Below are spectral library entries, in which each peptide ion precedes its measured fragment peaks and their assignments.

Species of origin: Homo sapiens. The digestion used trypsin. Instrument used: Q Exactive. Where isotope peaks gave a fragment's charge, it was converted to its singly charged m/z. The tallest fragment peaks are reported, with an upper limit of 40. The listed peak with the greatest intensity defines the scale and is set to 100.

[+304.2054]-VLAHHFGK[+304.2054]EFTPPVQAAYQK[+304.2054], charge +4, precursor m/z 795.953
Masse 1858.065 Int. 100 b11-H2O+
Masse 201.184 Int. 74
Masse 2297.306 Int. 71 b15+
Masse 110.072 Int. 63 imm H
Masse 219.195 Int. 57
Masse 2169.249 Int. 56 b14+
Masse 451.320 Int. 52 y1+
Masse 136.076 Int. 45 imm Y
Masse 742.442 Int. 43 y3+
Masse 2368.346 Int. 40 b16+
Masse 2389.365 Int. 35
Masse 813.477 Int. 33 y4+
Masse 133.087 Int. 29
Masse 1973.128 Int. 28 b12+
Masse 1929.099 Int. 28
Masse 1876.083 Int. 28 b11+
Masse 161.111 Int. 25
Masse 143.101 Int. 25
Masse 305.213 Int. 24 whole tag
Masse 404.281 Int. 23 b1+
Masse 203.185 Int. 23
Masse 562.353 Int. 23 y2-NH3+
Masse 2094.274 Int. 23
Masse 884.513 Int. 22 y5+
Masse 422.242 Int. 22 internal PPVQ
Masse 1955.118 Int. 20 b12-H2O+
Masse 1590.917 Int. 20 precursor++
Masse 145.110 Int. 20
Masse 147.109 Int. 19
Masse 1305.753 Int. 18 y9+
Masse 725.467 Int. 18 b4+
Masse 588.406 Int. 18 b3+
Masse 862.526 Int. 17 b5+
Masse 221.195 Int. 16
Masse 579.379 Int. 16 y2+
Masse 818.447 Int. 15
Masse 2141.254 Int. 15 a14+
Masse 2383.371 Int. 15
Masse 230.133 Int. 15
Masse 1832.056 Int. 14
Match probability: 0.99